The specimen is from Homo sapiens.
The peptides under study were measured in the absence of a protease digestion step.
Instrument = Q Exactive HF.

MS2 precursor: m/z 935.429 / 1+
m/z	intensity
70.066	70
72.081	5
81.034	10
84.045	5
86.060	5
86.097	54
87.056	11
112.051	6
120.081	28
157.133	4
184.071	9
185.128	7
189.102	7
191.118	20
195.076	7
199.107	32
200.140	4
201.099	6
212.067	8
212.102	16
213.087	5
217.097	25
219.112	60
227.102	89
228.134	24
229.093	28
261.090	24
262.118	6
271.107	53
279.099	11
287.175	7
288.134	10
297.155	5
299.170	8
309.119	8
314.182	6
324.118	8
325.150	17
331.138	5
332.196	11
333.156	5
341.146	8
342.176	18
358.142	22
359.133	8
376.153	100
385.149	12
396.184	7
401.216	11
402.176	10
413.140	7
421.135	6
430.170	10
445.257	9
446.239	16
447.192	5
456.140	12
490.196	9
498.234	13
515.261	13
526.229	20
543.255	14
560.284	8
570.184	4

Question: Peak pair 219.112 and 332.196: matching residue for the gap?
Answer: The match is leucine or isoleucine (L/I): gap 113.084, residue mass 113.084.

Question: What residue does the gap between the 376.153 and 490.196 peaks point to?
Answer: The distance between the peaks is 114.043, which fits the residue mass of asparagine (N), 114.043.

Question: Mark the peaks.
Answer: y2 +EM (279.099), y3 +P (376.153), y4 +N (490.196), b2 +FA (219.112), b3 +L (332.196), b4 +N (446.239), b5 +N (560.284), y2-H2O (261.090), y3-H2O (358.142), b5-NH3 (543.255), a2 (191.118), int(ALN) (299.170), int(NPE) (341.146), int(LNN) (342.176), imm P (70.066), imm E-H2O (84.045), imm L/I (86.097), imm N (87.056), imm F (120.081)

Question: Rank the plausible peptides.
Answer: FALNNPEM
How sure: 0.99